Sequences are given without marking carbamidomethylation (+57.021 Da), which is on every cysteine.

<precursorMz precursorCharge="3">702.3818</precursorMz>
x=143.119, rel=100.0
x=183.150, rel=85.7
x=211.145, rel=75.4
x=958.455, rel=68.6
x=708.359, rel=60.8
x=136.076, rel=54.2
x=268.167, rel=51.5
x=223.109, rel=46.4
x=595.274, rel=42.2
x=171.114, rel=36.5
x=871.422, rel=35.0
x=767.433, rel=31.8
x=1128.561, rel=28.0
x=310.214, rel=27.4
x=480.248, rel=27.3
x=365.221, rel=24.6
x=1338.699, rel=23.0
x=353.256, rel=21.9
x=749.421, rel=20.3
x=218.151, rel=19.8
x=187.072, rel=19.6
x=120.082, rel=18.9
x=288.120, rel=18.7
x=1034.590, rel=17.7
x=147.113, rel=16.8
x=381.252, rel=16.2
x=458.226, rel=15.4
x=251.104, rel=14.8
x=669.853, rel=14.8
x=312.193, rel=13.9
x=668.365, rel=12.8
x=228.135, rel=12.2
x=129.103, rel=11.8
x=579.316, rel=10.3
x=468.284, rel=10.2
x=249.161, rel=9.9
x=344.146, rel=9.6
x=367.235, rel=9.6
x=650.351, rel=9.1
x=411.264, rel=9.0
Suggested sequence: GIGETPIVPLGLSYIDDFAK
Match confidence: moderate, 65%
Alternative assignments: GIGETPIVPLGISYIDDFAK - very weak, 35%
Mass alone cannot separate the I and L versions.
Ions assigned (first sequence): F immonium = 120.082; y1-H2O = 129.103; Y immonium = 136.076; a2 = 143.119; y1 = 147.113; b2 = 171.114; int PI-CO = 183.150; int GE = 187.072; int PI = 211.145; y2 = 218.151; int SY-CO = 223.109; b3 = 228.135; int SY = 251.104; int PLG = 268.167; int GET = 288.120; int PIV = 310.214; int TPI = 312.193; int IDD = 344.146; y3 = 365.221; int VPLG = 367.235; int PLGL = 381.252; int TPIV = 411.264; b5 = 458.226; int PLGLS = 468.284; y4 = 480.248; y5 = 595.274; b7-H2O = 650.351; b7 = 668.365; y12++ = 669.853; y6 = 708.359; b8-H2O = 749.421; b8 = 767.433; y7 = 871.422; y8 = 958.455; b11 = 1034.590; y10 = 1128.561; y12 = 1338.699

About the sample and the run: Sample from Homo sapiens. The sample: method: Q Exactive, LC-MS/MS. Proteolysis was carried out with trypsin. Fragment ions were generated by HCD.